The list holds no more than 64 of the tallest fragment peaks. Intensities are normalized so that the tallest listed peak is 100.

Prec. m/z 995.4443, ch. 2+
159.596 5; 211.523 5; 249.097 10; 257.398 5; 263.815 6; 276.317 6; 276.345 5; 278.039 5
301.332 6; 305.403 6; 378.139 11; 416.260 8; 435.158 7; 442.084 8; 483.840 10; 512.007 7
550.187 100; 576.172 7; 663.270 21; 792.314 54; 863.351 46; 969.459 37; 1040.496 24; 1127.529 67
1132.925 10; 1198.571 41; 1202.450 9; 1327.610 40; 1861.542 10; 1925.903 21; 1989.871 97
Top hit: [-17.0265]-QHEGDLEASASSTYDLQR
Confidence: very high, 99%
Error: +1.4 ppm
Share of listed intensity explained: 81%
Backbone bonds with an ion: 10 of 17
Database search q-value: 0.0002
Residues whose order the peaks leave open: Q1-H2, S11-D15, L16-R18
Fragment annotation: {"y3": 416.26, "y8": 969.46, "y9": 1040.50, "y10": 1127.53, "y11": 1198.57, "y12": 1327.61, "b2": 249.10, "b3": 378.14, "b4": 435.16, "b5": 550.19, "b6": 663.27, "b7": 792.31, "b8": 863.35, "prec": 1989.87}

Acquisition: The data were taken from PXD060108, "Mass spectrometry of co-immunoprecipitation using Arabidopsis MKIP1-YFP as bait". The biological source of the sample is Arabidopsis thaliana. Recorded for this sample: strain: Col-0; extract: anti-YFP co-immunoprecipitate. Protease: trypsin. Source instrument: Q Exactive. Fragment m/z values are singly charged equivalents where a charge could be assigned, and as recorded otherwise.